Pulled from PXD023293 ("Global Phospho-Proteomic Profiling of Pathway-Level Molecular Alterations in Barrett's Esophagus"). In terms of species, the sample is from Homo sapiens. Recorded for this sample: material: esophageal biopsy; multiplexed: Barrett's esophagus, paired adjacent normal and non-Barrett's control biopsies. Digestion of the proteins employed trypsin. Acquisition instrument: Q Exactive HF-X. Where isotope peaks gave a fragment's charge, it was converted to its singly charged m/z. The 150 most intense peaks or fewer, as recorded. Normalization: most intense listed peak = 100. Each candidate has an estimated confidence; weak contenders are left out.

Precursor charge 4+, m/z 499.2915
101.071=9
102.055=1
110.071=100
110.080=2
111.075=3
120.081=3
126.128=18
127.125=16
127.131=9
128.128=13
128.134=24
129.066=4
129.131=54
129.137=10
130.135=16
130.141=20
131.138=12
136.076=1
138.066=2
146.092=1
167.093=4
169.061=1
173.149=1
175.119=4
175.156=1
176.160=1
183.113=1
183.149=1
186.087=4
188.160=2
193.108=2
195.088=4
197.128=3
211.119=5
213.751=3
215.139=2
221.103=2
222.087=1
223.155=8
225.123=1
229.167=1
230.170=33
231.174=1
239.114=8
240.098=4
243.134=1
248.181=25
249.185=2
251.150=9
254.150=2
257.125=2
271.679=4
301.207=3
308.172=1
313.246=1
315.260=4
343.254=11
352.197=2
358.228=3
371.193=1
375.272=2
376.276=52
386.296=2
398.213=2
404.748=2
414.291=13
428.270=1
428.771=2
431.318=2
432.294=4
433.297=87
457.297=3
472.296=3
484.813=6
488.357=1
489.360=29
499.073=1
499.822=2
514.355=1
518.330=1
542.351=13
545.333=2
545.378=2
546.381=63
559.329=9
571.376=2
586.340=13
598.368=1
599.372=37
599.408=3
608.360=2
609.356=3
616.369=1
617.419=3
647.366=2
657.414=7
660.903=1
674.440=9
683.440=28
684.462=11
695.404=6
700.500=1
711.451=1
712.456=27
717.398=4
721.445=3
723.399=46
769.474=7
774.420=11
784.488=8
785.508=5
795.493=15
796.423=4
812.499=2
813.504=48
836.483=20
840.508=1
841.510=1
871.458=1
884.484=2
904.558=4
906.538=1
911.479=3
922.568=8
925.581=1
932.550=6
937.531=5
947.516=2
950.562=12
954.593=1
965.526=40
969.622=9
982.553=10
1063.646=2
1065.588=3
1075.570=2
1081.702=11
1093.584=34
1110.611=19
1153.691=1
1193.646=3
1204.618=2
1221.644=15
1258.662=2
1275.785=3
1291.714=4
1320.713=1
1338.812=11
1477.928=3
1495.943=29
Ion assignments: 376.276 = y1, 489.360 = y2, 617.419 = y3, 674.440 = y4, 358.228 = b1, 457.297 = b2, 586.340 = b3, 723.399 = b4, 836.483 = b5, 965.526 = b6, 1093.584 = b7, 1221.644 = b8, 1320.713 = b9, 599.408 = y3-H2O, 657.414 = y4-NH3, 947.516 = b6-H2O, 1075.570 = b7-H2O, 1204.618 = b8-NH3, 695.404 = a4, 937.531 = a6, 1065.588 = a7, 1193.646 = a8, 371.193 = LEQ internal, 101.071 = imm Q, 102.055 = imm E, 110.071 = imm H, 230.170 = cleaved tag, 126.128 = tag reporter, 127.125 = tag reporter, 127.131 = tag reporter, 128.128 = tag reporter, 128.134 = tag reporter, 129.131 = tag reporter, 129.137 = tag reporter, 130.135 = tag reporter, 130.141 = tag reporter, 131.138 = tag reporter, 111.075 = imm H+i, 231.174 = cleaved tag+i
Top hit: [TMT6plex]-QVEHLEQQVGQLK[TMT6plex]
Confidence in the match: high, 99%
Modified residues: a TMT 6/10/11-plex tag on the N-terminus and a TMT 6/10/11-plex tag on K13
Theoretical neutral mass: 1993.1362 Da
Explained intensity: 46%
Bond coverage: 12 of 12
Protein's organism: Homo sapiens
Order not fixed by the main ion series: none